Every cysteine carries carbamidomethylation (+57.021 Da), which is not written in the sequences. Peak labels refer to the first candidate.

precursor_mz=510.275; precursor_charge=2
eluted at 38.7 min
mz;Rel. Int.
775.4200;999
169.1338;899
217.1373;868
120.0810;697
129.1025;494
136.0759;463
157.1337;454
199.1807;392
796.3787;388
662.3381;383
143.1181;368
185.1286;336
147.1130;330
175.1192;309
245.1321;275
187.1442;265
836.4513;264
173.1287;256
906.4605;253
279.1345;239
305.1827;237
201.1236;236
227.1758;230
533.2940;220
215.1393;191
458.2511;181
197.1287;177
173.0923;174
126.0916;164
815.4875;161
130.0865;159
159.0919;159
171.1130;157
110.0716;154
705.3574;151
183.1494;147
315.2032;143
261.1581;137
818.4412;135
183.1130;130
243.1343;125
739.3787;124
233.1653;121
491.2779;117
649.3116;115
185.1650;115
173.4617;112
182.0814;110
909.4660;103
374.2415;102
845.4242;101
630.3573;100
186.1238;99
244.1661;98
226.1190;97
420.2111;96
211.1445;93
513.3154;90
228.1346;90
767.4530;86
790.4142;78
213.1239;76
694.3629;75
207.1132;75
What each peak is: y7 at 775.4200 | a2 at 217.1373 | y1-H2O at 129.1025 | y6 at 662.3381 | y1 at 147.1130 | b2 at 245.1321 | y8 at 906.4605 | y3 at 305.1827 | y5 at 533.2940 | y1-NH3 at 130.0865 | y4 at 420.2111
Call: LMIELDGTK
Chance of being right: 0.99
Other contenders: none in contention
Chemical formula: C44H78N10O15S | Cleavages seen: 7 of 8 | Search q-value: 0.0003 | Order taken from the database: G7-T8

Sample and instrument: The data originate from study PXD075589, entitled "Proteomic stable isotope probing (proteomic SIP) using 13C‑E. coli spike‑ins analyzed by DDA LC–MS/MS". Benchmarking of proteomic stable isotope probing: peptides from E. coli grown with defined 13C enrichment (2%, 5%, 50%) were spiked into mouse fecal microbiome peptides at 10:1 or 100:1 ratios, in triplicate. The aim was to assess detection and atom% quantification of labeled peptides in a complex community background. Conditions of this sample: organism: mouse gut microbiome with Escherichia coli spike-in; material: feces peptides spiked with E. coli peptides; treatment: 13C-labeled E. coli peptide spike-in; dose: 2 atom% 13C. Protease: trypsin. Acquired on Orbitrap Fusion with HCD.